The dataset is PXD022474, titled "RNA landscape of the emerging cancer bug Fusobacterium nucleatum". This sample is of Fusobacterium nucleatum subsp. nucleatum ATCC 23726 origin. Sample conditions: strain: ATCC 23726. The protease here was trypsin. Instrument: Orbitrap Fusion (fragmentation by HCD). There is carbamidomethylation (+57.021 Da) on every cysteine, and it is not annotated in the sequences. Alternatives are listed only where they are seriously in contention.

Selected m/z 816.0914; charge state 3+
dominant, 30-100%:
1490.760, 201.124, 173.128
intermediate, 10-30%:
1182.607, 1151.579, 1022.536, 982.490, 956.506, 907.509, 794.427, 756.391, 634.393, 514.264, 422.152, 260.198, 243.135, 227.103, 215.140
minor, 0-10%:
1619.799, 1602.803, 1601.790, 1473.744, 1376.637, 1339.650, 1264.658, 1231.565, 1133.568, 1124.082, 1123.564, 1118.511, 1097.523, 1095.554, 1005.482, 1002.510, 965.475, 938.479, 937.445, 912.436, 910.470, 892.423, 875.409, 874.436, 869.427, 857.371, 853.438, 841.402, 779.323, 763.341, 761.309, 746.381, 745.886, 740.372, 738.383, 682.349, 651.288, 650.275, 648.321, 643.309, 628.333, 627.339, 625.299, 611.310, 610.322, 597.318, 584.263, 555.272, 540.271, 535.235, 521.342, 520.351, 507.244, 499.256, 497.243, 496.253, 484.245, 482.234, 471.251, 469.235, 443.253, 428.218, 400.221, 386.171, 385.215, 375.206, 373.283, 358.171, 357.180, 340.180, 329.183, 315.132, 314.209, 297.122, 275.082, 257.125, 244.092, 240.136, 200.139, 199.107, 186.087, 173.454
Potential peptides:
#1 TVLENAAKEPEIEDLCNFLIK	very high, 99%
Modified residues: only the fixed ones | Monoisotopic mass: 2445.2461 Da | Mass error: +2.6 ppm | Matched intensity: 70% | Protein match: UDP-N-acetylglucosamine 1-carboxyvinyltransferase (murA, Q8RIQ1) | Residues: 183-203 | Species: Fusobacterium nucleatum | Observed mass: 2445.252 Da
What each peak is: 173.128 = a2+; 201.124 = b2+; 1490.760 = y12+; 794.427 = y6+; 1151.579 = y9+; 1022.536 = y8+; 907.509 = y7+; 243.135 = internal LE; 956.506 = b9+; 215.140 = internal LE-CO; 227.103 = internal EP; 260.198 = y2+; 634.393 = y5+; 422.152 = internal CNF; 1182.607 = b11+; 314.209 = b3+; 357.180 = internal LEN; 400.221 = internal AAKE; 1264.658 = y10+; 1619.799 = y13+; 535.235 = internal LCNF; 315.132 = internal ENA; 373.283 = y3+; 428.218 = internal LENA; 520.351 = y4+; 257.125 = internal NAA; 200.139 = internal AK; 275.082 = internal CN; 186.087 = internal NA; 611.310 = b6-NH3+; 628.333 = b6+; 746.381 = y12++ iso1; 745.886 = y12++; 386.171 = internal ENAA; 297.122 = internal ENA-H2O; 1123.564 = y19++; 443.253 = b4+; 1602.803 = y13-H2O+ iso1; 329.183 = internal AKE; 610.322 = b6-H2O+; 1133.568 = y9-H2O+; 1473.744 = y12-NH3+; 375.206 = internal NFL; 484.245 = internal KEPE; 1601.790 = y13-H2O+; 540.271 = b5-NH3+; 199.107 = internal EP-CO; 244.092 = internal EN; 682.349 = b7-NH3+; 1002.510 = y17++